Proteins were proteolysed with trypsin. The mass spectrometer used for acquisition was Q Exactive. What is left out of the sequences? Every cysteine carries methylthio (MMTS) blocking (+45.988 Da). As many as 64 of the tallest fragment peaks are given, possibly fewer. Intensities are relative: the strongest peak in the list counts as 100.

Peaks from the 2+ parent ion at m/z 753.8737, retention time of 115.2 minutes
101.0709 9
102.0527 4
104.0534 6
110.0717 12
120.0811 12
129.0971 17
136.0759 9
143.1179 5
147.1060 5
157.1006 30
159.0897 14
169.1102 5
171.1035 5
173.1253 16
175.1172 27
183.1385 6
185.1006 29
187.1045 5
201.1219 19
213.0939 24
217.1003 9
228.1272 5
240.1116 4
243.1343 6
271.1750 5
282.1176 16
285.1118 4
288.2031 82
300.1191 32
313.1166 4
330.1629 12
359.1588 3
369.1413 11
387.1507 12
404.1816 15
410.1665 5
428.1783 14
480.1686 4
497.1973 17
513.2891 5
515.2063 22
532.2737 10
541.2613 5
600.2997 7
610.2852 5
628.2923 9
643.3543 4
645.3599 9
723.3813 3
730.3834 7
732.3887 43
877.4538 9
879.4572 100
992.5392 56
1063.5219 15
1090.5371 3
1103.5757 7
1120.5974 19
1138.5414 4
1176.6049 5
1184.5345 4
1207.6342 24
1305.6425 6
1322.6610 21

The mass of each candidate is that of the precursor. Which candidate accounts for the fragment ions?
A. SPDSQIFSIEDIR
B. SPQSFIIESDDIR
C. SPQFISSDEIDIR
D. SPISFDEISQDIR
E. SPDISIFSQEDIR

Choose A, SPDSQIFSIEDIR. Count of matched b and y ions: 14 for A, 3 for B, 4 for C, 4 for D and 6 for E.

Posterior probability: 99%
Marked peaks: 879.4572 (y7), 288.2031 (y2), 992.5392 (y8), 732.3887 (y6), 300.1191 (b3), 175.1172 (y1), 1207.6342 (y10), 515.2063 (b5), 1322.6610 (y11), 1120.5974 (y9), 201.1219 (int(SI)), 497.1973 (b5-H2O), 428.1783 (int(PDSQ)), 120.0811 (F immonium), 387.1507 (b4), 369.1413 (b4-H2O), 532.2737 (y4), 645.3599 (y5), 628.2923 (b6), 101.0709 (Q immonium), 1103.5757 (y9-NH3), 600.2997 (a6), 243.1343 (int(IE)), 1305.6425 (y11-NH3), 610.2852 (b6-H2O), 541.2613 (int(PDSQI)), 271.1750 (y2-NH3), 359.1588 (a4)